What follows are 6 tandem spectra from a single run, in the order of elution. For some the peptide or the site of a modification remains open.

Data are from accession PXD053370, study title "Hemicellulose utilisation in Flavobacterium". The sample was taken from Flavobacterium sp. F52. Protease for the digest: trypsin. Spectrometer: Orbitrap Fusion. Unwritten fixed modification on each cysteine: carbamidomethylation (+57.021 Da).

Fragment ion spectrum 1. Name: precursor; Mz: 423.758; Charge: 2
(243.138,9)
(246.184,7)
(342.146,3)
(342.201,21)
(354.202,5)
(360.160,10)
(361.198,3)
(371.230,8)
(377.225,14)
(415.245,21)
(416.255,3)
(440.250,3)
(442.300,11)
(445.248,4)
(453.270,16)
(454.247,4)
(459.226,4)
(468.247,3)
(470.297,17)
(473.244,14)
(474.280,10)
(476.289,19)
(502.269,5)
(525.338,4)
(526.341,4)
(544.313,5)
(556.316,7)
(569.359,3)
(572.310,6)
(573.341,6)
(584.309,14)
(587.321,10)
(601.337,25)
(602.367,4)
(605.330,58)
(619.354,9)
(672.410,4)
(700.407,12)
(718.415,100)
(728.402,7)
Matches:
#1 KLEVMVK (prob. 99%)
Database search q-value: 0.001 | Precursor neutral mass: 845.501 Da
Peak labels:
* 246.184 = y2
* 342.146 = internal EVM-H2O
* 342.201 = internal LEV
* 354.202 = b3-NH3
* 360.160 = internal EVM
* 371.230 = b3
* 377.225 = y3
* 415.245 = precursor-NH3²⁺
* 442.300 = a4
* 453.270 = b4-NH3
* 459.226 = internal EVMV
* 470.297 = b4
* 473.244 = internal LEVM
* 476.289 = y4
* 573.341 = a5
* 584.309 = b5-NH3
* 587.321 = y5-H2O
* 601.337 = b5
* 605.330 = y5
* 672.410 = a6
* 700.407 = b6
* 718.415 = y6

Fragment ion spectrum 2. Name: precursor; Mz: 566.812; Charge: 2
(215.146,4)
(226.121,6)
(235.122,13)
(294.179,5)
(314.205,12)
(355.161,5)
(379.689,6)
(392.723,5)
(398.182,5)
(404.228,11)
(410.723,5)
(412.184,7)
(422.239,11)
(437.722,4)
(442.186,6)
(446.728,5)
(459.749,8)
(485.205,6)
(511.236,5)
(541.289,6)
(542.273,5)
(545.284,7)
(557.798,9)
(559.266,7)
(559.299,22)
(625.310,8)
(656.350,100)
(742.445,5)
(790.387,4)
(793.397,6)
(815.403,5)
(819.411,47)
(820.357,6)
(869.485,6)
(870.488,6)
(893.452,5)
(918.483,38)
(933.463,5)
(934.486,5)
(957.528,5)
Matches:
#1 TLVYPHQFK (prob. 99%)
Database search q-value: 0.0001 | From protein: ABC transporter-like protein (fbpC2, A0A1G5JDT3) | Residues: 255-263 | Precursor neutral mass: 1131.609 Da
Peak labels:
* 294.179 = y2
* 314.205 = b3
* 398.182 = internal YPH
* 404.228 = y3-H2O
* 422.239 = y3
* 459.749 = y7²⁺
* 541.289 = y4-H2O
* 542.273 = y4-NH3
* 557.798 = precursor-H2O²⁺
* 559.299 = y4
* 656.350 = y5
* 819.411 = y6
* 918.483 = y7

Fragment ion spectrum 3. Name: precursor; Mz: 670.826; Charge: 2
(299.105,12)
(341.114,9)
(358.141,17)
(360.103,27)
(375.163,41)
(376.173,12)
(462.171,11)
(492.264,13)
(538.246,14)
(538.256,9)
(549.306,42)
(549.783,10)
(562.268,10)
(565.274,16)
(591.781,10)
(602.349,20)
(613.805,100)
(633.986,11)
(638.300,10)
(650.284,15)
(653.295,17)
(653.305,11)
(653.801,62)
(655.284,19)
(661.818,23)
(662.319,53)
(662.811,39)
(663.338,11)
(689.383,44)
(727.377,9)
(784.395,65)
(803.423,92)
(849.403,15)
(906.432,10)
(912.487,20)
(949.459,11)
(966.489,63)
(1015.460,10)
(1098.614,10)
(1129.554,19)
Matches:
#1 NPYYNSGDLIGK (prob. 99%)
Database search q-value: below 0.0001 | From protein: Peptidoglycan glycosyltransferase (spoVD_2, A0AAC9GHH8) | Residues: 169-180 | Precursor neutral mass: 1339.637 Da
Peak labels:
* 358.141 = b3-NH3
* 375.163 = b3
* 565.274 = y10²⁺
* 602.349 = y6
* 613.805 = y11²⁺
* 661.818 = precursor-H2O²⁺
* 662.319 = precursor-NH3²⁺
* 689.383 = y7
* 803.423 = y8
* 949.459 = y9-NH3
* 966.489 = y9
* 1129.554 = y10

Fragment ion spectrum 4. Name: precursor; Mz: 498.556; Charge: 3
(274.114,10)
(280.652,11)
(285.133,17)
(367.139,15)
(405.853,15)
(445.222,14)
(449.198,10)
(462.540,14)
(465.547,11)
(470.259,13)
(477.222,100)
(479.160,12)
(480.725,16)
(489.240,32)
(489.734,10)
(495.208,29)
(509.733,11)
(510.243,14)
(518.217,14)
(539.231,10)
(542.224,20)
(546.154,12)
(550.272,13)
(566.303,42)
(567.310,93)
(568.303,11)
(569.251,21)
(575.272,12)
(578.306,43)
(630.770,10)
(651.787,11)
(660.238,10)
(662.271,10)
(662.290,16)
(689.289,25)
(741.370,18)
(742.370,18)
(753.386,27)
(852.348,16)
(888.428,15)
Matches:
#1 M(+15.99)PTEMFYHFFK (prob. 75%)
#2 MPTEM(+15.99)FYHFFK (prob. 15%)
From protein: Histidine biosynthesis bifunctional protein HisB (hisB, A0ABY0LNE9) | Residues: 314-324 | Precursor neutral mass: 1492.646 Da
Peak labels (best match):
* 477.222 = precursor-CH4SO³⁺
* 510.243 = y7²⁺
* 518.217 = b8-H2O²⁺
* 542.224 = b5-CH4SO
* 578.306 = y4
* 741.370 = y5
* 888.428 = y6

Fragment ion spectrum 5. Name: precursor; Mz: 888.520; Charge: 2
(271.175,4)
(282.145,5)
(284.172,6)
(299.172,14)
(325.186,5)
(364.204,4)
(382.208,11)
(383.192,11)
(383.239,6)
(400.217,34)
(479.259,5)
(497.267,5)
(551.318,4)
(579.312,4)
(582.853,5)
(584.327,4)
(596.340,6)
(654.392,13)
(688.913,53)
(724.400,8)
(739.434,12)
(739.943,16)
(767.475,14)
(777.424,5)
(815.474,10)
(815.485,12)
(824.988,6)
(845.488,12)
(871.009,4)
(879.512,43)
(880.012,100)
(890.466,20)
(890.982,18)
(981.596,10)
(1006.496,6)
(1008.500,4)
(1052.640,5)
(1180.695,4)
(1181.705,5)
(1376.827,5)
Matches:
#1 QGLTPVQATILASIVHK (prob. 99%)
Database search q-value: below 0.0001 | From protein: Endolytic murein transglycosylase (mltG, A0A444W3U5) | Residues: 198-214 | Precursor neutral mass: 1775.025 Da
Peak labels:
* 271.175 = a3
* 282.145 = b3-NH3
* 284.172 = y2
* 299.172 = b3
* 325.186 = internal PVQ
* 382.208 = b4-H2O
* 383.192 = b4-NH3
* 383.239 = y3
* 400.217 = b4
* 479.259 = b5-H2O
* 497.267 = b5
* 579.312 = b6-NH3
* 596.340 = b6
* 654.392 = y6
* 688.913 = y13²⁺
* 724.400 = b7
* 739.434 = y14²⁺
* 767.475 = y7
* 777.424 = b8-H2O
* 815.474 = b16²⁺
* 815.485 = y16-H2O²⁺
* 879.512 = precursor-H2O²⁺
* 880.012 = precursor-NH3²⁺
* 981.596 = y9
* 1052.640 = y10
* 1180.695 = y11
* 1181.705 = y11 iso1
* 1376.827 = y13

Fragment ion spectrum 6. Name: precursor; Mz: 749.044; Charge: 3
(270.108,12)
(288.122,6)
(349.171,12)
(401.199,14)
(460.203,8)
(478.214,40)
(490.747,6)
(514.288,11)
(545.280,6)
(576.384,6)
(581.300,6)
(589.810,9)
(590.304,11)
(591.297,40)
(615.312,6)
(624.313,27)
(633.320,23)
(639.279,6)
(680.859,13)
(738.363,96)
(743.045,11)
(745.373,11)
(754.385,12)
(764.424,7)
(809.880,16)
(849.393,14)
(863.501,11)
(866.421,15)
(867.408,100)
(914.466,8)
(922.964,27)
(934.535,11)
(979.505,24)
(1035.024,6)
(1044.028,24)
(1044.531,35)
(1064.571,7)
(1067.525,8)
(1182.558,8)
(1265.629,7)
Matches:
#1 GTEIILHIAEDSLEFLDDSK (prob. 90%)
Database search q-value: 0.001 | Precursor neutral mass: 2244.110 Da
Peak labels:
* 270.108 = b3-H2O
* 288.122 = b3
* 349.171 = y3
* 401.199 = b4
* 514.288 = b5
* 743.045 = precursor-H2O³⁺
* 764.424 = b7
* 809.880 = y14²⁺
* 866.421 = y15²⁺
* 922.964 = y16²⁺
* 979.505 = y17²⁺
* 1035.024 = y18-H2O²⁺
* 1044.028 = y18²⁺
* 1044.531 = y18²⁺ iso1